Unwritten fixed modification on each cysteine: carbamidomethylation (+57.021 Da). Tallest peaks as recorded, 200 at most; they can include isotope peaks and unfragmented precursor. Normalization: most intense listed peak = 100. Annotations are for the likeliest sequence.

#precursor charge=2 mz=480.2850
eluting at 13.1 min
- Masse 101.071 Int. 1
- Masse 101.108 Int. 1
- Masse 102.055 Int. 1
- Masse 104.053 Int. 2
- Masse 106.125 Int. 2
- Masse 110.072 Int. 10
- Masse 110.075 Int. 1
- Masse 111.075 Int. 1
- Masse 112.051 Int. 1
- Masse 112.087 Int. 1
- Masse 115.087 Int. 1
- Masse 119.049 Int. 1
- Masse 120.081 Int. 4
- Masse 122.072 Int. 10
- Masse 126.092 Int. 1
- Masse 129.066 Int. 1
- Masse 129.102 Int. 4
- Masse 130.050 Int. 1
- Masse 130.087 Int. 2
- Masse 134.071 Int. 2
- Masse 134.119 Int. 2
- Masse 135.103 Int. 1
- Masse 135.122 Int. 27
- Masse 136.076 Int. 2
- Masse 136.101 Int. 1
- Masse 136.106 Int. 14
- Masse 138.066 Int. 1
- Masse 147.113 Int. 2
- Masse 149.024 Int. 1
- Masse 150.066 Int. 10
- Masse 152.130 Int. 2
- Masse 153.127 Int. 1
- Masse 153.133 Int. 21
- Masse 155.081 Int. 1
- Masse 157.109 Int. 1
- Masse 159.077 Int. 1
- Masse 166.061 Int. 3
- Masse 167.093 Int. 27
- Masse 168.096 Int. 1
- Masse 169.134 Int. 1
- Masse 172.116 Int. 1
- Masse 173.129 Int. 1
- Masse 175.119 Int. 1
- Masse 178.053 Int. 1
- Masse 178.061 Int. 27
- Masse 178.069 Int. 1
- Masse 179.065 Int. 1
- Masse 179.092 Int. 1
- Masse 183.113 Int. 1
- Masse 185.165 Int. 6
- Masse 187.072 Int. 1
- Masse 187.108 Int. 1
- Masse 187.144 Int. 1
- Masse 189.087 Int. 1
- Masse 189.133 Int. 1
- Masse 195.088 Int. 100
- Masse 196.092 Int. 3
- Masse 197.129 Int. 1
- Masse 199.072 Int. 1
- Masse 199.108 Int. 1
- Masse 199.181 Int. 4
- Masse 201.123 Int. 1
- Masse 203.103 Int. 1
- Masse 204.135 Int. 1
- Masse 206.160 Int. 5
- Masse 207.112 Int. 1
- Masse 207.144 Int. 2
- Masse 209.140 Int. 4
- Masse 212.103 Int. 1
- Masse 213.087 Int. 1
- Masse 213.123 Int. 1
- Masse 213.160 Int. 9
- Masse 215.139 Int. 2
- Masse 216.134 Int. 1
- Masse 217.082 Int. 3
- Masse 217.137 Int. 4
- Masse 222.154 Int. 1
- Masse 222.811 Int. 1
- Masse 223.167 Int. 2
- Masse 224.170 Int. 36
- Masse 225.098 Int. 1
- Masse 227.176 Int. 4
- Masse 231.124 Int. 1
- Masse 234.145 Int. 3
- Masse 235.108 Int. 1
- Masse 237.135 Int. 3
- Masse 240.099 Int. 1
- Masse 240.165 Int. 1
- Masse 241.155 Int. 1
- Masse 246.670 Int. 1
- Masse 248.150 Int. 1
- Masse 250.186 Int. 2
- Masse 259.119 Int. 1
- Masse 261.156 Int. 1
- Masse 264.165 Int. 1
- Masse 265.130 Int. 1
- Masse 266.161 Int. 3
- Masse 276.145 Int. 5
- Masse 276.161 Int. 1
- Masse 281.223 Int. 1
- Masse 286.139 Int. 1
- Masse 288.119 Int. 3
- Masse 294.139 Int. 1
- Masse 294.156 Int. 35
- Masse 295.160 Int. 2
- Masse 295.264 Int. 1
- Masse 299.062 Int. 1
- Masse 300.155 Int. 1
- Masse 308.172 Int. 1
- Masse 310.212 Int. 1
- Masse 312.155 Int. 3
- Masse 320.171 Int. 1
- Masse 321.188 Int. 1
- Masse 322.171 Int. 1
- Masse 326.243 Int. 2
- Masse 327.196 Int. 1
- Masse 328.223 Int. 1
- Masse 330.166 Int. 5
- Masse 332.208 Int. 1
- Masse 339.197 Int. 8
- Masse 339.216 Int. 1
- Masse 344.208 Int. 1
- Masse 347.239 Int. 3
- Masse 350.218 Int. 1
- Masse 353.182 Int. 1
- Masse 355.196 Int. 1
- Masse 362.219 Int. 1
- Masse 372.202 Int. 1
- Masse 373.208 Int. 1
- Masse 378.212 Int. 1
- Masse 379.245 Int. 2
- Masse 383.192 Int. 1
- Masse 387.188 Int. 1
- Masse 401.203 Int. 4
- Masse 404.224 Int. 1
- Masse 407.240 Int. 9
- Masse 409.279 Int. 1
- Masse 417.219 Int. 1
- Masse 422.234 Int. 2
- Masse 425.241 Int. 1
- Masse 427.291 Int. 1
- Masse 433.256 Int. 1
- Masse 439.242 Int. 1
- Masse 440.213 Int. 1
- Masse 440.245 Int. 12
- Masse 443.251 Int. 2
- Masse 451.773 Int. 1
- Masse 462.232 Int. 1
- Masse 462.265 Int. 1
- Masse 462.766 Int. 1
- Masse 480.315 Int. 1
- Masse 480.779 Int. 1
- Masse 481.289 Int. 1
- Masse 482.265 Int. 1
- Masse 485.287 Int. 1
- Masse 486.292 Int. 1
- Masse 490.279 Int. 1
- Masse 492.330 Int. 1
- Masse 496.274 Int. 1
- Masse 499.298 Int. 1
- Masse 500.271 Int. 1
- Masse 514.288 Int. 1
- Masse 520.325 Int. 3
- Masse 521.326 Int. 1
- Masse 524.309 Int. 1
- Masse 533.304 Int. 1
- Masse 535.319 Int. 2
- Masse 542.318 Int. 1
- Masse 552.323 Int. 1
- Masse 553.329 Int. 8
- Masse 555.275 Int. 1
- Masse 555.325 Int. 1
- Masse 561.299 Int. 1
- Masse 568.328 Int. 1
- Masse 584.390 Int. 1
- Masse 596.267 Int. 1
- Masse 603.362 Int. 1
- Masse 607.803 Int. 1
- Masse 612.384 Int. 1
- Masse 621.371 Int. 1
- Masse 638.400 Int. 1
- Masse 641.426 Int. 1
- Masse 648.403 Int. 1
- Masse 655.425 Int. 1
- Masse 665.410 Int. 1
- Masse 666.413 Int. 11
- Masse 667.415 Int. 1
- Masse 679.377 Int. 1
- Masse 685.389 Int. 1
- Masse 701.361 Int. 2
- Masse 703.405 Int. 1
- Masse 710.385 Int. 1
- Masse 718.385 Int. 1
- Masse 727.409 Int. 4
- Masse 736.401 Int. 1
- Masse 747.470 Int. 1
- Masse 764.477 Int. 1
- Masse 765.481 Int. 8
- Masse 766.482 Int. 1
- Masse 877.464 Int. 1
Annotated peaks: b2 (195.088), y2 (224.170), b3 (294.156), y1-H2O (135.122), a2 (167.093), y1 (153.133), y1-NH3 (136.106), y4 (440.245), y6 (666.413), immonium H (110.072), int VI (213.160), b4 (407.240), y7 (765.481), y5 (553.329), y3 (339.197), int VI-CO (185.165), b3-H2O (276.145), int LTD (330.166), y2-H2O (206.160), int IL (227.176), int LTDA (401.203), int HV-CO (209.140), int IL-CO (199.181), int LTD-H2O (312.155), int TDA (288.119), b5 (520.325), int HV (237.135), a3 (266.161), b2 M+1 (196.092), int TD (217.082), y4-H2O (422.234), y5-H2O (535.319), int VIL (326.243), y2-NH3 (207.144), a4 (379.245), int LT (215.139), int ILTD (443.251), b3 M+1 (295.160), y7 M+1 (766.482), int LT-H2O (197.129), a5 (492.330), y6-H2O (648.403), y8²⁺ (451.773), b7 (736.401), int VILT (427.291), y6 M+1 (667.415), int DA-CO (159.077), b6-H2O (603.362), int ILT (328.223), y3-NH3 (322.171), y3-H2O (321.188), int HVI (350.218), int LT-CO (187.144), b7-H2O (718.385), a2 M+1 (168.096), y7-H2O (747.470), b8²⁺ (404.224), b5 M+1 (521.326), int TD-CO (189.087), int DA (187.072), b6 (621.371), int TD-H2O (199.072), int ILT-H2O (310.212), immonium H M+1 (111.075)
Candidates:
1) GHVILTDAK[Label:13C(6)] 99%
PTMs: a heavy SILAC label on K9; Formula: C36[13C]6H72N12O13; Calculated monoisotopic mass: 958.5543 Da; Bonds covered: 8 of 8; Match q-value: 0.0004; Protein: Unconventional myosin-Ia (Myo1a, O88329); Protein positions: 919-927; Protein's organism: Mus musculus

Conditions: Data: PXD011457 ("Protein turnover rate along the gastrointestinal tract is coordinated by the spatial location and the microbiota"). Species: Mus musculus. Sample details: treatment: germ-free. Proteolysis was carried out with trypsin. Peptide fragmentation: HCD.